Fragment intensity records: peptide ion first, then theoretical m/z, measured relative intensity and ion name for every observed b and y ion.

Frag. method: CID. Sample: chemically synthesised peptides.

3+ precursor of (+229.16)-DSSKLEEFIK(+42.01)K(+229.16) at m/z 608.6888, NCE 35
273.694=8 "y2^2",
330.236=16 "y3^2",
345.197=2 "b1",
376.276=82 "y1",
380.724=2 "b5^2",
403.771=21 "y4^2",
432.229=1 "b2",
445.245=9 "b6^2",
468.292=8 "y5^2",
509.766=17 "b7^2",
519.261=4 "b3",
532.813=5 "y6^2",
546.381=100 "y2",
583.301=59 "b8^2",
589.355=16 "y7^2",
639.843=53 "b9^2",
647.356=5 "b4",
653.403=1 "y8^2",
659.465=30 "y3",
696.919=2 "y9^2",
724.895=71 "b10^2",
740.435=2 "y10^2",
760.440=7 "b5",
806.534=11 "y4",
889.483=10 "b6",
935.576=8 "y5",
1018.525=11 "b7",
1064.619=2 "y6",
1165.594=8 "b8",
1278.678=2 "b9"

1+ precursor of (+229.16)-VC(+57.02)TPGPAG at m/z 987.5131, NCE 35
301.151=6 "y4",
329.239=12 "b1",
398.203=26 "y5",
489.269=43 "b2",
499.251=16 "y6",
590.317=100 "b3",
659.282=5 "y7",
687.370=4 "b4",
744.391=36 "b5",
841.444=2 "b6",
912.481=38 "b7"

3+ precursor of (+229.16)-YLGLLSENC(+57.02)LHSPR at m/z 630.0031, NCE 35
506.318=2 "b2",
506.735=14 "y8^2",
550.251=1 "y9^2",
606.793=9 "y10^2",
609.347=48 "y5",
676.423=100 "b4",
691.846=4 "y12^2",
748.388=1 "y13^2",
765.403=50 "b11^2",
769.377=22 "y6",
789.507=67 "b5",
857.445=11 "b13^2",
876.539=20 "b6",
883.420=27 "y7",
1005.582=20 "b7",
1012.463=9 "y8",
1099.495=16 "y9",
1119.625=8 "b8",
1212.579=1 "y10",
1279.655=6 "b9",
1392.740=17 "b10"